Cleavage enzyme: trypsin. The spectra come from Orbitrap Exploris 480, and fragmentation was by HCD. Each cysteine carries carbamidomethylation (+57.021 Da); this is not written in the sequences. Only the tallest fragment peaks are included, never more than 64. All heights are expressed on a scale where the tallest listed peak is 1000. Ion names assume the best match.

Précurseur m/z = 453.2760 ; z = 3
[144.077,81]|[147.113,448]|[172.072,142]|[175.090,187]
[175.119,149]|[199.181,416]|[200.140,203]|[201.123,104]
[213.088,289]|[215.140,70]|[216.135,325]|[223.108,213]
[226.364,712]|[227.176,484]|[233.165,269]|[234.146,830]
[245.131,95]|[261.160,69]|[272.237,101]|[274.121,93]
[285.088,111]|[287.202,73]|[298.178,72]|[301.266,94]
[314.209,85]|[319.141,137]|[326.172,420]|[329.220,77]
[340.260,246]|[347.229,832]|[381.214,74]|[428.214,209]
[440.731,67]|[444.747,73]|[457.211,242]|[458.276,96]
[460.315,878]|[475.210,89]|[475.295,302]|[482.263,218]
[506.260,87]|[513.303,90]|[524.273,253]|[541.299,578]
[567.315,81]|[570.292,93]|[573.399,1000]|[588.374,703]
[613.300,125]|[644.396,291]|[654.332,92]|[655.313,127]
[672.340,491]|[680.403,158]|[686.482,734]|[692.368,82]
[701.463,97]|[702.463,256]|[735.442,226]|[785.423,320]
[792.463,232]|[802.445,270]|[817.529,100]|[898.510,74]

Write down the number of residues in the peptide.
12 residues in total.

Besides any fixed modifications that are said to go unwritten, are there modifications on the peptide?
Modifications to report: none.

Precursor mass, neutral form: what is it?
1356.806 Da, where the mass equals 3 times (m/z − 1.00728).

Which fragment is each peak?
y1 +K (147.113), y2 +S (234.146), y3 +L (347.229), y4 +L (460.315), y5 +I (573.399), y5^2 (287.202), y6 +I (686.482), y7 +M (817.529), b2 +SK (216.135), b4 +PD (428.214), b5 +I (541.299), b6 +M (672.340), b7 +I (785.423), b8 +I (898.510), y3-H2O (329.220), b5-NH3 (524.273), b6-H2O (654.332), b6-NH3 (655.313), a5 (513.303), int(II-CO) (199.181), int(LS) (201.123), int(PD) (213.088), int(II) (227.176), int(IM) (245.131), int(LLS) (314.209), int(PDI) (326.172), int(IIL) (340.260), int(PDIM) (457.211)

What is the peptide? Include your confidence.
SKPDIMIILLSK
Confidence: 0.99
Not ruled out: none

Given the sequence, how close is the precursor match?
From the calculated m/z, 453.2756, an error of +0.8 ppm follows.